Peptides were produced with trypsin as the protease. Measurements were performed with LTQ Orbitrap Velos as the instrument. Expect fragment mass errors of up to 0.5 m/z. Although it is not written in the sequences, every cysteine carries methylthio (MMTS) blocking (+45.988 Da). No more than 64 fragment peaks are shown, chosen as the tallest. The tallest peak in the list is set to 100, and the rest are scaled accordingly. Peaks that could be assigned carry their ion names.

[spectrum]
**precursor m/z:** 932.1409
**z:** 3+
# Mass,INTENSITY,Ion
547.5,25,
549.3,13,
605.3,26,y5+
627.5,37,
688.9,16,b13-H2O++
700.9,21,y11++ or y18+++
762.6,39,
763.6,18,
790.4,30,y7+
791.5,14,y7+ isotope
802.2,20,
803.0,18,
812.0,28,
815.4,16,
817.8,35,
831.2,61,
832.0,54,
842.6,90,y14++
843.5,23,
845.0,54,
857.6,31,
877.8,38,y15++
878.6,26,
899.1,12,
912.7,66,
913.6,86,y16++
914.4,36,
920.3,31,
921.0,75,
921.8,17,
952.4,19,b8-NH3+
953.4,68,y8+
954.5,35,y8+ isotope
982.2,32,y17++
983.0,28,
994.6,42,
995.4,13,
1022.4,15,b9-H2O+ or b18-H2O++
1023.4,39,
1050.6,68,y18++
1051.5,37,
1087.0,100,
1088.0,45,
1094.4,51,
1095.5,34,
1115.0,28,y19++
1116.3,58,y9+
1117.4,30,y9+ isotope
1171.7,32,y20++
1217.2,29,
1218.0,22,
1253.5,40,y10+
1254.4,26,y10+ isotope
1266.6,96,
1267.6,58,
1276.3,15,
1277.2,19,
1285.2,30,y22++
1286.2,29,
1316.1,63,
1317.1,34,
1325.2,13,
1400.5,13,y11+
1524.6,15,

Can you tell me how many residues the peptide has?
24 residues long.

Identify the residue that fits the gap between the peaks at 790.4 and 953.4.
The residue matching the gap of 163.0 is tyrosine (Y), residue mass 163.1.

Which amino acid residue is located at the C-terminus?
Lysine, symbol K.

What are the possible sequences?
QPQVLEHHAAPSVFHYYGQPYVVK - almost certain

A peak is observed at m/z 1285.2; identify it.
The signal at m/z 1285.2 corresponds to y22++, namely the last 22 residues (QVLEHHAAPSVFHYYGQPYVVK), charge 2+.